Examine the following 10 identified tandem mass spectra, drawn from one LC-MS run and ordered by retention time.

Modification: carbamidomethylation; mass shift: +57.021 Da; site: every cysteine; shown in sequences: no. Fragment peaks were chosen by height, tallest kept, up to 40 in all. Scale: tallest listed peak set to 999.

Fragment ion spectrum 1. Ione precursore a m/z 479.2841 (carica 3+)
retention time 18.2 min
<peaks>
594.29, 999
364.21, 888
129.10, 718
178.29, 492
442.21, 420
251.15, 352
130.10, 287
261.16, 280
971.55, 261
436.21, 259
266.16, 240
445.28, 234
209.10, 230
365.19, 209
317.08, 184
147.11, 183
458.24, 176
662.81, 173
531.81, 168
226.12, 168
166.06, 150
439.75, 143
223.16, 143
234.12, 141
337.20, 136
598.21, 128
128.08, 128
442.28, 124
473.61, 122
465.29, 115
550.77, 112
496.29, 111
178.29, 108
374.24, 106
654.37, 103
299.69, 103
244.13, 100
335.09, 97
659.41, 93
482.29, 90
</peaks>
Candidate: KAHKPGSATIALNK (confidence 0.99)
Modifications: none
Organism: Escherichia coli
Neutral mass: 1434.830 Da
Peak identities: 147.11 -> y_1, 261.16 -> y_2, 374.24 -> y_3, 445.28 -> y_4, 659.41 -> y_6, 971.55 -> y_10, 654.37 -> y_13^2+, 337.20 -> b_3, 465.29 -> b_4, 439.75 -> b_9^2+, 496.29 -> b_10^2+, 531.81 -> b_11^2+, 129.10 -> y_1-H2O, 244.13 -> y_2-NH3, 473.61 -> precursor-NH3^3+

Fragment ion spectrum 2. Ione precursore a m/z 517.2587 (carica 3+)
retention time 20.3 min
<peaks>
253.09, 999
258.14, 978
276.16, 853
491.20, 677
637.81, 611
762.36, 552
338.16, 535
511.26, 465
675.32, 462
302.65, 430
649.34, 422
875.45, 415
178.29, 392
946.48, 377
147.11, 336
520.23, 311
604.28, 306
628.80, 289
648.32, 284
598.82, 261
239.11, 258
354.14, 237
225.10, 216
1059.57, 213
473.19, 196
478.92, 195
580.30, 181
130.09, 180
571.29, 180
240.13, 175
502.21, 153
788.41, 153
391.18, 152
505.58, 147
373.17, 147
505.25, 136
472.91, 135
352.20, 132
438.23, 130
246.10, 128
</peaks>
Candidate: DHTHLALNKEDEK (confidence 0.99)
Modifications: none
Organism: Escherichia coli
Neutral mass: 1548.754 Da
Peak identities: 147.11 -> y_1, 276.16 -> y_2, 391.18 -> y_3, 520.23 -> y_4, 648.32 -> y_5, 762.36 -> y_6, 875.45 -> y_7, 438.23 -> y_7^2+, 946.48 -> y_8, 1059.57 -> y_9, 598.82 -> y_10^2+, 649.34 -> y_11^2+, 478.92 -> y_12^3+, 253.09 -> b_2, 354.14 -> b_3, 491.20 -> b_4, 246.10 -> b_4^2+, 604.28 -> b_5, 302.65 -> b_5^2+, 675.32 -> b_6, 338.16 -> b_6^2+, 788.41 -> b_7, 580.30 -> b_10^2+, 637.81 -> b_11^2+, 130.09 -> y_1-NH3, 258.14 -> y_2-H2O, 373.17 -> y_3-H2O, 502.21 -> y_4-H2O, 473.19 -> b_4-H2O, 571.29 -> b_10-H2O^2+, 628.80 -> b_11-H2O^2+, 225.10 -> a_2, 511.26 -> precursor-H2O^3+, 239.11 -> int HT, 352.20 -> int THL

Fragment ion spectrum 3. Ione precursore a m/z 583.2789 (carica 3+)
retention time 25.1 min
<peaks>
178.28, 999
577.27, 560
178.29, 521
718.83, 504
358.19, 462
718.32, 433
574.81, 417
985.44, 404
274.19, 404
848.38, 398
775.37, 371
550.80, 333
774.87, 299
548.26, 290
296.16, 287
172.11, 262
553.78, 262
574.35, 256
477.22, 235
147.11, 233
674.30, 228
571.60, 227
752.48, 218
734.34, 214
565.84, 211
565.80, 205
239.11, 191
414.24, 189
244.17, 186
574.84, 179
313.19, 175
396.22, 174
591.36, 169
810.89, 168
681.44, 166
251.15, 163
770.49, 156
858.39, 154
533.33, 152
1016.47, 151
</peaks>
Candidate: QALAQNHHNWAACAR (confidence 0.99)
Modifications: only the fixed ones
Organism: Escherichia coli
Neutral mass: 1746.815 Da
Peak identities: 477.22 -> y_4, 548.26 -> y_5, 734.34 -> y_6, 848.38 -> y_7, 985.44 -> y_8, 718.32 -> y_12^2+, 774.87 -> y_13^2+, 313.19 -> b_3, 674.30 -> y_11-NH3^2+, 296.16 -> b_3-NH3, 172.11 -> a_2, 577.27 -> precursor-H2O^3+, 718.83 -> y_12^2+ M+1, 775.37 -> y_13^2+ M+1

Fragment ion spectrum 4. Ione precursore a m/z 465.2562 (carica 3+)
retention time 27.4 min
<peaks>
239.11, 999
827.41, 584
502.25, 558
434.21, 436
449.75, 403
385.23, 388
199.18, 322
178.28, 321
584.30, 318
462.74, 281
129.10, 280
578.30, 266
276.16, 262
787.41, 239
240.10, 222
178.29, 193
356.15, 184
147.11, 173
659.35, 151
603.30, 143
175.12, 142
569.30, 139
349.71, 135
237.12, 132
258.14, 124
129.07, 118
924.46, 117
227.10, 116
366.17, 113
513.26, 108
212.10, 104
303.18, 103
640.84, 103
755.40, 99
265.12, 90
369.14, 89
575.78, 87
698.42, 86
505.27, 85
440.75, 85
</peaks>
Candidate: IIAATHQNLEQR (confidence 0.99)
Modifications: none
Organism: Escherichia coli
Neutral mass: 1392.747 Da
Peak identities: 175.12 -> y_1, 303.18 -> y_2, 659.35 -> y_5, 787.41 -> y_6, 924.46 -> y_7, 462.74 -> y_7^2+, 513.26 -> y_8^2+, 584.30 -> y_10^2+, 640.84 -> y_11^2+, 575.78 -> y_10-NH3^2+, 199.18 -> a_2

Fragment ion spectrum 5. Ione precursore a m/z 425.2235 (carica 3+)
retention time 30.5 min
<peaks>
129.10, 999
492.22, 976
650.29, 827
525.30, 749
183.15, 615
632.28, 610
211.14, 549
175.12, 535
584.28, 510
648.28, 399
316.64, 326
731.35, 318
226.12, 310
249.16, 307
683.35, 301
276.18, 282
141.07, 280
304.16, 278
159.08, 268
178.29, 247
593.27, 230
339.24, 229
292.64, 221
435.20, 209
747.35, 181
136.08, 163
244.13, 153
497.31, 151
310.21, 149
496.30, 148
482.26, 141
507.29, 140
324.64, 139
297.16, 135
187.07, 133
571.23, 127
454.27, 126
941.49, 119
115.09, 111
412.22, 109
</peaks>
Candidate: ADKPLVGTGMER (confidence 0.99)
Modifications: none
Organism: Escherichia coli
Neutral mass: 1272.649 Da
Peak identities: 175.12 -> y_1, 304.16 -> y_2, 435.20 -> y_3, 492.22 -> y_4, 593.27 -> y_5, 650.29 -> y_6, 187.07 -> b_2, 412.22 -> b_4, 525.30 -> b_5, 632.28 -> y_6-H2O, 316.64 -> y_6-H2O^2+, 731.35 -> y_7-H2O, 941.49 -> y_9-H2O, 297.16 -> b_3-H2O, 507.29 -> b_5-H2O, 159.08 -> a_2, 497.31 -> a_5, 183.15 -> int PL-CO, 211.14 -> int PL, 244.13 -> int DK, 310.21 -> int PLV, 339.24 -> int KPL, 454.27 -> int DKPL

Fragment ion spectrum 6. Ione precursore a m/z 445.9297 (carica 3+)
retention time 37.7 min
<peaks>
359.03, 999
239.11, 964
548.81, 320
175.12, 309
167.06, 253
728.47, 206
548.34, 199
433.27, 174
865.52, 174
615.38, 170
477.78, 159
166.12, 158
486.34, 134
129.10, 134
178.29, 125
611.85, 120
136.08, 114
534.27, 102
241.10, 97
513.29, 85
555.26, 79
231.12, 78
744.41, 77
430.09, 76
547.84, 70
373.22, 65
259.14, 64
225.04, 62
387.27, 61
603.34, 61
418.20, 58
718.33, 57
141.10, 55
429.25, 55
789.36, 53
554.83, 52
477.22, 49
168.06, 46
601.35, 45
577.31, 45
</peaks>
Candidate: INDKHIEVIVR (confidence 0.99)
Modifications: none
Organism: Escherichia coli
Neutral mass: 1334.767 Da
Peak identities: 175.12 -> y_1, 387.27 -> y_3, 486.34 -> y_4, 615.38 -> y_5, 728.47 -> y_6, 865.52 -> y_7, 433.27 -> y_7^2+, 554.83 -> y_9^2+, 611.85 -> y_10^2+, 603.34 -> y_10-NH3^2+

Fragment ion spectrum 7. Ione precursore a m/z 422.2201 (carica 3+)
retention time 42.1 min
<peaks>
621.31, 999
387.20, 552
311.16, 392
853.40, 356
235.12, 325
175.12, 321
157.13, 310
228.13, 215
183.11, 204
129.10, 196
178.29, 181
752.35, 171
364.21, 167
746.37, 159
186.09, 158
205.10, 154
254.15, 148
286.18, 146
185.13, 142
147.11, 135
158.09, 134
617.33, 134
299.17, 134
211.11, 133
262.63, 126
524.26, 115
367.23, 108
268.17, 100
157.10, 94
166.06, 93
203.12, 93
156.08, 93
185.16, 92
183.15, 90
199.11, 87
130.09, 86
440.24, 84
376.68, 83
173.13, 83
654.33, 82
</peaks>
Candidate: LNALTMPHPDR (confidence 0.99)
Modifications: none
Organism: Escherichia coli
Neutral mass: 1263.638 Da
Peak identities: 175.12 -> y_1, 387.20 -> y_3, 524.26 -> y_4, 262.63 -> y_4^2+, 621.31 -> y_5, 311.16 -> y_5^2+, 752.35 -> y_6, 376.68 -> y_6^2+, 853.40 -> y_7, 228.13 -> b_2, 299.17 -> b_3, 158.09 -> y_1-NH3, 211.11 -> b_2-NH3, 157.13 -> int AL-CO, 185.13 -> int AL, 186.09 -> int NA, 235.12 -> int PH, 268.17 -> int ALT-H2O, 286.18 -> int ALT

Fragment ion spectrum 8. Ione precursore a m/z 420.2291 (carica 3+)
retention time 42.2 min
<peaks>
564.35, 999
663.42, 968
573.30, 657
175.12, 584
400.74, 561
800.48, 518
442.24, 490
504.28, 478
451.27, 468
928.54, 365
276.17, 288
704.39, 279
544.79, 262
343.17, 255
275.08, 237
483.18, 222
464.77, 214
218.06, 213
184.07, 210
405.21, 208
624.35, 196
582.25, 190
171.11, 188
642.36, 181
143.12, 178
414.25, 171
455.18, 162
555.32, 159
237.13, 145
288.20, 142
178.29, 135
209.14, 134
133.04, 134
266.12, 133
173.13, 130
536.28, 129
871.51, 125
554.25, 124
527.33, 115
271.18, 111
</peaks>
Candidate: LGCGAHVIYLR (confidence 0.99)
Modifications: only the fixed ones
Organism: Escherichia coli
Neutral mass: 1257.665 Da
Peak identities: 175.12 -> y_1, 288.20 -> y_2, 451.27 -> y_3, 564.35 -> y_4, 663.42 -> y_5, 800.48 -> y_6, 400.74 -> y_6^2+, 871.51 -> y_7, 928.54 -> y_8, 464.77 -> y_8^2+, 544.79 -> y_9^2+, 573.30 -> y_10^2+, 171.11 -> b_2, 271.18 -> y_2-NH3, 536.28 -> y_9-NH3^2+, 143.12 -> a_2, 209.14 -> int HV-CO, 218.06 -> int GC, 237.13 -> int HV, 266.12 -> int GAH, 275.08 -> int GCG, 133.04 -> imm. C(cam)

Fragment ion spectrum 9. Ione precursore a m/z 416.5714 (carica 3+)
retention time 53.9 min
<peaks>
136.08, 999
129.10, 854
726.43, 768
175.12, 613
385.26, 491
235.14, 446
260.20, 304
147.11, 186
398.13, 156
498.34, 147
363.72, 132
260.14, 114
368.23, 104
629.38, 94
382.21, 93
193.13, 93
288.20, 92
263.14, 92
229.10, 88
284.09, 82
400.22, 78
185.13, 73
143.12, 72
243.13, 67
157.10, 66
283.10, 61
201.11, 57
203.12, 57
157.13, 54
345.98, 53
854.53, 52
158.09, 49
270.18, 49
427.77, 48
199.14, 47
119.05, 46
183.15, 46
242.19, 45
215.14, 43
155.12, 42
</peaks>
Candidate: YVMKPMLPIR (confidence 0.99)
Modifications: none
Organism: Escherichia coli
Neutral mass: 1246.692 Da
Peak identities: 175.12 -> y_1, 288.20 -> y_2, 385.26 -> y_3, 193.13 -> y_3^2+, 498.34 -> y_4, 629.38 -> y_5, 726.43 -> y_6, 363.72 -> y_6^2+, 854.53 -> y_7, 427.77 -> y_7^2+, 263.14 -> b_2, 158.09 -> y_1-NH3, 368.23 -> y_3-NH3, 235.14 -> a_2, 201.11 -> int PM-CO, 229.10 -> int PM, 260.14 -> int MK, 136.08 -> imm. Y

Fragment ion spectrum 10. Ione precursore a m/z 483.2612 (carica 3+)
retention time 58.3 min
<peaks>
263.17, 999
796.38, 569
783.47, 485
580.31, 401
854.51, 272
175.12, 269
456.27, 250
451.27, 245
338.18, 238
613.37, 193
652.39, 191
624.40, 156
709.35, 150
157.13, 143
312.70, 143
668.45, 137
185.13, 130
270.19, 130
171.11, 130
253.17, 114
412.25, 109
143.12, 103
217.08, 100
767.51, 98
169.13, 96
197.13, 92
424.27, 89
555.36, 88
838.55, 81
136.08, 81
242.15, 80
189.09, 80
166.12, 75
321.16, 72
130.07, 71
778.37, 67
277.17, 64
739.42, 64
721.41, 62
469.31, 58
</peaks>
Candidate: LRWPVSEEIYR (confidence 0.99)
Modifications: none
Organism: Escherichia coli
Neutral mass: 1446.762 Da
Peak identities: 175.12 -> y_1, 338.18 -> y_2, 451.27 -> y_3, 580.31 -> y_4, 709.35 -> y_5, 796.38 -> y_6, 270.19 -> b_2, 456.27 -> b_3, 277.17 -> b_4^2+, 652.39 -> b_5, 739.42 -> b_6, 321.16 -> y_2-NH3, 778.37 -> y_6-H2O, 253.17 -> b_2-NH3, 721.41 -> b_6-H2O, 624.40 -> a_5, 169.13 -> int PV-CO, 189.09 -> int SE-CO, 197.13 -> int PV, 217.08 -> int SE, 136.08 -> imm. Y

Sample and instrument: The sample derives from Escherichia coli. Experimental condition: run type: fraction series; strain: K12; material: affinity pull-down eluate from cell lysate; genotype: SPA-tagged rpoB; treatment: anti-FLAG pull-down, bait RpoB; extract: sulfo-SDA crosslinked tryptic peptides, peptide size exclusion fraction; fraction: SEC fraction 11. The digesting enzyme was trypsin. Acquisition instrument: Orbitrap Fusion Lumos.